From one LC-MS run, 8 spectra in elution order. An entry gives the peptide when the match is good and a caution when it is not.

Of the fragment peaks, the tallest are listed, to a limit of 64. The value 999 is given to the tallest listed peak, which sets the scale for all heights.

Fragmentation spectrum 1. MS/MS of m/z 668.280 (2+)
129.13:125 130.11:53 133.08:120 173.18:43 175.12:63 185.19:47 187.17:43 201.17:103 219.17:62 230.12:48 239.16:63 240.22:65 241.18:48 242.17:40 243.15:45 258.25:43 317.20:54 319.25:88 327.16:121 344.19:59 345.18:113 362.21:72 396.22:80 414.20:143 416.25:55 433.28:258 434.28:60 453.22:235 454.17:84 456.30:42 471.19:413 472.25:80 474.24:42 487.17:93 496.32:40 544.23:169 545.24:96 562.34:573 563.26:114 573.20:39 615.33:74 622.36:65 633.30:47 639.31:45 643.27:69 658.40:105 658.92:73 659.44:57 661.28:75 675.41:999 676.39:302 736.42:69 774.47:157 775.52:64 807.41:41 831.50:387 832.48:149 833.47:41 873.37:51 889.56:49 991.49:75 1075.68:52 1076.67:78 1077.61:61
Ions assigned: nothing assigned
Interpretation: no confident match

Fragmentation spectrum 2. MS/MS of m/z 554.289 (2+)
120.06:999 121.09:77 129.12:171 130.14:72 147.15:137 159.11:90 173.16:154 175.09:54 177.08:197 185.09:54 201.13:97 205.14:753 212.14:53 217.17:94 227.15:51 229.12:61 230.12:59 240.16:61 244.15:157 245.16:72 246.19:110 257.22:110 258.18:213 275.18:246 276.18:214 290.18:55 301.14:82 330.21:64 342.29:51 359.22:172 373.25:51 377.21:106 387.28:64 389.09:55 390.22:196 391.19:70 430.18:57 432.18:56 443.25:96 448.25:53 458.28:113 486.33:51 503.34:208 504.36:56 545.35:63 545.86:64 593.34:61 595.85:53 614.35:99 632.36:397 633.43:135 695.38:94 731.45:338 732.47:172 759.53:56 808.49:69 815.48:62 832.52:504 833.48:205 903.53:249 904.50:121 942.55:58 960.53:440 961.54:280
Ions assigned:
147.15 → y1+ +K
246.19 → y2+ +V
359.22 → y3+ +L
217.17 → b2+ +ES
389.09 → b4+ +AT
129.12 → y1-H2O+
229.12 → y2-NH3+
342.29 → y3-NH3+
731.45 → b7-H2O+
545.35 → precursor-H2O++
732.47 → b7-H2O+ 13C
Interpretation: ESATVTC[Carbamidomethyl]LVK (outside chance, 35%); IDQYVVNEK (outside chance, 35%); another sequence or form (outside chance, 30%)

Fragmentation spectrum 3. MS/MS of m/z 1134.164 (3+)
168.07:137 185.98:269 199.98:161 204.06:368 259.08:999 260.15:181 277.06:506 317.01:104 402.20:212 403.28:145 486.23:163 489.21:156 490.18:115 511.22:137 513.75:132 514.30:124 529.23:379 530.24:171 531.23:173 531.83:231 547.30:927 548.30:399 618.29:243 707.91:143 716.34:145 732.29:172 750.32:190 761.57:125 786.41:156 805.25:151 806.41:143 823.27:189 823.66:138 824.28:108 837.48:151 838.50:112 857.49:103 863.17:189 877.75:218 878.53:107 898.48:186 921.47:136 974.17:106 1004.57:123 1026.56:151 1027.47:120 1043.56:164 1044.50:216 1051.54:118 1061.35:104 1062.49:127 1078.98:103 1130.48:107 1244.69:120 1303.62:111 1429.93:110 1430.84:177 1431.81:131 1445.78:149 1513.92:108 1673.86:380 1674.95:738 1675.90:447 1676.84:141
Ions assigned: nothing assigned
Interpretation: no confident match

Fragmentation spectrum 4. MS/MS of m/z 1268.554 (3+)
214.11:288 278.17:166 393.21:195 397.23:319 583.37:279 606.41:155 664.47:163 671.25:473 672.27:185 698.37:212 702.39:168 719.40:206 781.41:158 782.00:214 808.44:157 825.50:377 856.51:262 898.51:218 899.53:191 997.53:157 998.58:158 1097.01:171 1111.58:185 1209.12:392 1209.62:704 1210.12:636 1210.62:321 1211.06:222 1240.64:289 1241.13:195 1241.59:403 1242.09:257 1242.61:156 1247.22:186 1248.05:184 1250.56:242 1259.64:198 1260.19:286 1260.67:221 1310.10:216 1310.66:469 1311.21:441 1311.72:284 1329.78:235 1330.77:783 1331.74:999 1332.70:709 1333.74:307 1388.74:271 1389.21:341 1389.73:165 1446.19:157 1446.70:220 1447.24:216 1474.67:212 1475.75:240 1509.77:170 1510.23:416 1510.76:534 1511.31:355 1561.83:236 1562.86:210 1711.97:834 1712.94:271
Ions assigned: nothing assigned
Interpretation: unassigned

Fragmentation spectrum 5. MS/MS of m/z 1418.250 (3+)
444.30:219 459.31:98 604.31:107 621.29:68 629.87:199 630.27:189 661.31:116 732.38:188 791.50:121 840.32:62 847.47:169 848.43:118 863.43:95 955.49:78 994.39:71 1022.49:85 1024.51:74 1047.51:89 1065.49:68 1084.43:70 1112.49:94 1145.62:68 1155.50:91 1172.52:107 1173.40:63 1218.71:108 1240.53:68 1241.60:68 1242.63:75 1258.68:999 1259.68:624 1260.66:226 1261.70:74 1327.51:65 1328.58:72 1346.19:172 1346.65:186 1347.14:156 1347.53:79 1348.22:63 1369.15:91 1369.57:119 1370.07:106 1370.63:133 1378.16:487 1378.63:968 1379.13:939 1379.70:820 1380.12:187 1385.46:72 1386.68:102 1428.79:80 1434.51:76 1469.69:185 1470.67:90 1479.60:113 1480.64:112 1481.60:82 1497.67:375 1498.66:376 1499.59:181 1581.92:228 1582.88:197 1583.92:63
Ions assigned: nothing assigned
Interpretation: no confident match

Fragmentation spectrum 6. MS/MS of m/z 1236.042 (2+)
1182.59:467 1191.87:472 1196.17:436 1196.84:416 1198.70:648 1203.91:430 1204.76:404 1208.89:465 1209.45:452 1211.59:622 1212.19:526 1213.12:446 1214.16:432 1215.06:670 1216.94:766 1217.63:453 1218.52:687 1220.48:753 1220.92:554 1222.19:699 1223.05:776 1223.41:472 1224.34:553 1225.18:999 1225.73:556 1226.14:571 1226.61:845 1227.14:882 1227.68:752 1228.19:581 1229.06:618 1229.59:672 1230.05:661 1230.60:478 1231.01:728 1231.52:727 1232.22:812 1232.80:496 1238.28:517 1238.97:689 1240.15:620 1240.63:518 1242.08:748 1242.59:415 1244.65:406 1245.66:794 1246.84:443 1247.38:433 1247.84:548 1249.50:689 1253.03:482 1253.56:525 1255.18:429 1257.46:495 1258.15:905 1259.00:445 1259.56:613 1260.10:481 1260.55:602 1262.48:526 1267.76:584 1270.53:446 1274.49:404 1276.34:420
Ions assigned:
1227.14 → precursor-H2O++
Interpretation: HGIGAGFNPC[Carbamidomethyl]IDC[Carbamidomethyl]RAM[Oxidation]M[Oxidation]FDAAK (uncertain, 50%); another sequence or form (uncertain, 50%)

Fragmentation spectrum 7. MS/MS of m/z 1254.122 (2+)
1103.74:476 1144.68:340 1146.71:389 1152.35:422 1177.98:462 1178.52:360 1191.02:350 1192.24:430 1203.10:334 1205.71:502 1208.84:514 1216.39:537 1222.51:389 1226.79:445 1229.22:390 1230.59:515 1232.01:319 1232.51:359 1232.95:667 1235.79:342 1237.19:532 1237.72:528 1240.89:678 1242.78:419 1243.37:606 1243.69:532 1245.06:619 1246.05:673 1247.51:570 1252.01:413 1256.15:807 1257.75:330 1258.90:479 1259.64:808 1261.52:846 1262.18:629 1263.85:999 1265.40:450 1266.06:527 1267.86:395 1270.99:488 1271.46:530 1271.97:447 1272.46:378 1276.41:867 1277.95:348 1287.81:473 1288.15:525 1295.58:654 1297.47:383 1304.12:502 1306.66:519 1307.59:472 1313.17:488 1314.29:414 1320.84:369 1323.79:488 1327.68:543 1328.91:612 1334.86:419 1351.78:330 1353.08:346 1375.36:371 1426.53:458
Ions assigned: nothing assigned
Interpretation: not identified

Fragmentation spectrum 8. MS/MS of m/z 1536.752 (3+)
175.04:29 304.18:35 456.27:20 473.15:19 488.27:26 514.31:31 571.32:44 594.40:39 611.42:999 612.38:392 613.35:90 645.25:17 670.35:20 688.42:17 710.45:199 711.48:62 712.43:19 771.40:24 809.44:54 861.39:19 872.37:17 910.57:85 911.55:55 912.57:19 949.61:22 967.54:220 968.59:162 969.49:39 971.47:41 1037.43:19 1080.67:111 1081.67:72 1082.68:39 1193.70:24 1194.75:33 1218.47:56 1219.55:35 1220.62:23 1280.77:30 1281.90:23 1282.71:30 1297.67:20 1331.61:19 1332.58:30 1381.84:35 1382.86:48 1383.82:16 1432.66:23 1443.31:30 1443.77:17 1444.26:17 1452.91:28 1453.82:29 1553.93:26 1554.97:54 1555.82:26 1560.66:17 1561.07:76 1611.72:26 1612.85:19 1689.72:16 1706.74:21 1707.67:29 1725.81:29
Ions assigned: nothing assigned
Interpretation: unknown

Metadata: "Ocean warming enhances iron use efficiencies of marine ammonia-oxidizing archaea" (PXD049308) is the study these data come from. The specimen is from Nitrosopumilus maritimus SCM1. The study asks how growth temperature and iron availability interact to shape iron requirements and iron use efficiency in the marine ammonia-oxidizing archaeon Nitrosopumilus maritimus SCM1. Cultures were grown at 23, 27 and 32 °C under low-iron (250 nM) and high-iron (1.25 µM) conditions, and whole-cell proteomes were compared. Experimental condition: strain: SCM1; material: whole cells; medium: trace metal clean medium with 1 mM ammonia. Digestion of the proteins employed trypsin. Instrument | Orbitrap Fusion. Fragments were measured at unit resolution, so match them within 0.5 m/z.